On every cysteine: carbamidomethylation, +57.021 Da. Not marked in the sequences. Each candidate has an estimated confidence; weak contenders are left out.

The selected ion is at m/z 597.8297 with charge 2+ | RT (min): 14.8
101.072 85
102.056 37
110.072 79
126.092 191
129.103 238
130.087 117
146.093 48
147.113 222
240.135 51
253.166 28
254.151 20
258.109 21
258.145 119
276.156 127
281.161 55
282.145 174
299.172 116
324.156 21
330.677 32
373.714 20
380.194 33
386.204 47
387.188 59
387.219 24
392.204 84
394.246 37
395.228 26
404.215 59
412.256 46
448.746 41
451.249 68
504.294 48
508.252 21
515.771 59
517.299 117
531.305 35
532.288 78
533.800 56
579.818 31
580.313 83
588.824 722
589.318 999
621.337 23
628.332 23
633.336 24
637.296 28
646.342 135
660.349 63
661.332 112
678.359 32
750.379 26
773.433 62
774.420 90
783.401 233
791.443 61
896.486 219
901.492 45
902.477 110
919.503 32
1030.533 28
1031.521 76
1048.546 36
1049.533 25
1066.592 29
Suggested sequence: QK(ac)LHELQEK - 90%; alternatively (ac)-QKLHELQEK - 10%
Theoretical neutral mass: 1193.6404 Da; Backbone bonds with an ion: 8 of 8; Protein match: Apolipoprotein A-I (APOA1, P02647); Location: 156-164; Neutral mass: 1193.645 Da; Residues the ladder does not order: none
Matched peaks for the first candidate: 101.072 a1+, 102.056 Imm-E, 110.072 Imm-H, 126.092 Imm-K(ac)-NH3, 129.103 y1-H2O+, 130.087 y1-NH3+, 147.113 y1+, 258.109 QE internal, 258.145 y2-H2O+, 276.156 y2+, 281.161 b2-H2O+, 282.145 b2-NH3+, 299.172 b2+, 330.677 b5-H2O++, 380.194 LHE internal, 386.204 y3-H2O+, 387.188 y3-NH3+, 387.219 b6-H2O++, 392.204 y6++, 394.246 b3-H2O+, 395.228 b3-NH3+, 404.215 y3+, 412.256 b3+, 448.746 y7++, 451.249 b7-H2O++, 508.252 HELQ internal, 515.771 b8-H2O++, 517.299 y4+, 531.305 b4-H2O+, 532.288 b4-NH3+, 533.800 y8++, 588.824 prec-H2O++, 589.318 prec-NH3++, 628.332 y5-H2O+, 646.342 y5+, 660.349 b5-H2O+, 661.332 b5-NH3+, 678.359 b5+, 773.433 b6-H2O+, 774.420 b6-NH3+, 783.401 y6+, 791.443 b6+, 896.486 y7+, 901.492 b7-H2O+, 902.477 b7-NH3+, 919.503 b7+, 1030.533 b8-H2O+, 1031.521 b8-NH3+, 1048.546 b8+, 1066.592 y8+

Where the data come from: organism=Homo sapiens. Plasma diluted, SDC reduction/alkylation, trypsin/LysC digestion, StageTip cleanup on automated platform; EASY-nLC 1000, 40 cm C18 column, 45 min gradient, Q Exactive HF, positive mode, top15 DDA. The sample: material: blood plasma; clinical group: obesity; extract: undepleted plasma digest. Enzyme used for proteolysis: trypsin. Fragmentation = HCD.